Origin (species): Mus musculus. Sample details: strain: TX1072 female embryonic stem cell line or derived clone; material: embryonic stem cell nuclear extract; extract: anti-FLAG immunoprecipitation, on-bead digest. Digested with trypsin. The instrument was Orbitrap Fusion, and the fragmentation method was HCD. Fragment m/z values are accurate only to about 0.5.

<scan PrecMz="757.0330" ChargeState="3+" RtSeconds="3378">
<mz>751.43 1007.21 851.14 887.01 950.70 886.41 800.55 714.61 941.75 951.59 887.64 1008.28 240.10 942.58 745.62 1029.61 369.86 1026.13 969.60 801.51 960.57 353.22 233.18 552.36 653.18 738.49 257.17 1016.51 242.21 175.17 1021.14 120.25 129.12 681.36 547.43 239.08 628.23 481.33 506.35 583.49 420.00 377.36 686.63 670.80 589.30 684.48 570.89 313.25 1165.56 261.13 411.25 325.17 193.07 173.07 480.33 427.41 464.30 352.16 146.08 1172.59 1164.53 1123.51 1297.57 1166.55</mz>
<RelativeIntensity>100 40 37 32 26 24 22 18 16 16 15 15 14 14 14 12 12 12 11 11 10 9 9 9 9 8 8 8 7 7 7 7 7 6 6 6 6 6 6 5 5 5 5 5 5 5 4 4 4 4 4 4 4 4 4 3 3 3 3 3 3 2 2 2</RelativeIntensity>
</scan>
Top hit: QQLQATGDASESAEDIFFRR
ID confidence: confident
Chemical formula: C96H149N29O35
Calculated monoisotopic mass: 2268.0771 Da
Error: +0.0 ppm
Matched intensity: 57%
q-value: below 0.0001
From protein: Splicing factor Cactin (Cactin, Q9CS00)
Taxon: Mus musculus
Precursor neutral mass: 2268.077 Da
Ion assignments: 751.43 precursor-H2O+++ | 1007.21 y(18)++ | 851.14 y(15)++ | 950.70 y(17)++ | 886.41 y(16)++ | 800.55 y(14)++ | 714.61 y(12)++ or y(19)+++ | 941.75 y(17)-H2O++ or y(17)-NH3++ | 240.10 b(2)-NH3 or y(3)++ | 369.86 y(5)++ | 353.22 b(3)-NH3 | 552.36 b(5)-NH3 | 653.18 b(6)-NH3 | 738.49 y(5) | 257.17 b(2) | 175.17 y(1) | 120.25 immonium F | 239.08 b(2)-H2O | 481.33 b(4)-NH3 | 570.89 y(9)++ | 480.33 b(4)-H2O | 427.41 y(6)++ | 352.16 b(3)-H2O | 1123.51 y(9)-NH3